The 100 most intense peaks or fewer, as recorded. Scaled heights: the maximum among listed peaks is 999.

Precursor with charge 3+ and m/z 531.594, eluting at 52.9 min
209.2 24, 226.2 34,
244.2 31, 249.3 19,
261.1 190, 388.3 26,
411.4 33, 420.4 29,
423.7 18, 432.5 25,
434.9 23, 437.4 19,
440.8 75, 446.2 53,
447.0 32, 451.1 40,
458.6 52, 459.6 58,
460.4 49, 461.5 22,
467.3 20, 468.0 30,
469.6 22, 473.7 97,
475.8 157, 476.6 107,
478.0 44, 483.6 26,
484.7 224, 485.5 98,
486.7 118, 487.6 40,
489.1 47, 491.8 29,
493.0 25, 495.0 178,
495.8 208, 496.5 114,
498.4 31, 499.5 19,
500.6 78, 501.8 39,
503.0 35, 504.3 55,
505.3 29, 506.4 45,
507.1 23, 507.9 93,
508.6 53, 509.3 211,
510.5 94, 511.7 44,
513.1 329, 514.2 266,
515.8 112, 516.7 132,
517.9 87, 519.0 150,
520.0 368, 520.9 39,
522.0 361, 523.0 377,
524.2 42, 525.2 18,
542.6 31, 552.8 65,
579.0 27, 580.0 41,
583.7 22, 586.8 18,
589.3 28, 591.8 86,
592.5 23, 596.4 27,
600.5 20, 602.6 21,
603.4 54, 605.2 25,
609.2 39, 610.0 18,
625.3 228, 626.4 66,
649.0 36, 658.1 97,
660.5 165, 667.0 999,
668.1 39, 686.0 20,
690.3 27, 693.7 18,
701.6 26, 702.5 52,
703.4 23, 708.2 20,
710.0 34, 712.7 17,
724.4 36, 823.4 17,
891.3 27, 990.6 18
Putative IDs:
1. SSVHVDEHVNIDNK (prob. 0.99)
PTMs: none
Formula: C66H105N21O25
Protein's organism: Saccharomyces cerevisiae
Precursor neutral mass: 1591.760 Da
Labelled peaks:
261.1 y2
603.4 y5
702.5 y6
484.7 y8 2+
591.8 y10 2+
660.5 y11 2+
473.7 y12 3+
625.3 b6
891.3 b8
990.6 b9
495.8 b9 2+
667.0 b12 2+
475.8 y8-H2O 2+
486.7 b9-H2O 2+
658.1 b12-H2O 2+
626.4 b6 iso1
703.4 y6 iso1

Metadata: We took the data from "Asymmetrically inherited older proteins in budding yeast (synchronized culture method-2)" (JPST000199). The sample is from Saccharomyces cerevisiae. The sample was digested using trypsin. For these measurements the instrument was LTQ Orbitrap. Fragment tolerance: 0.5 m/z.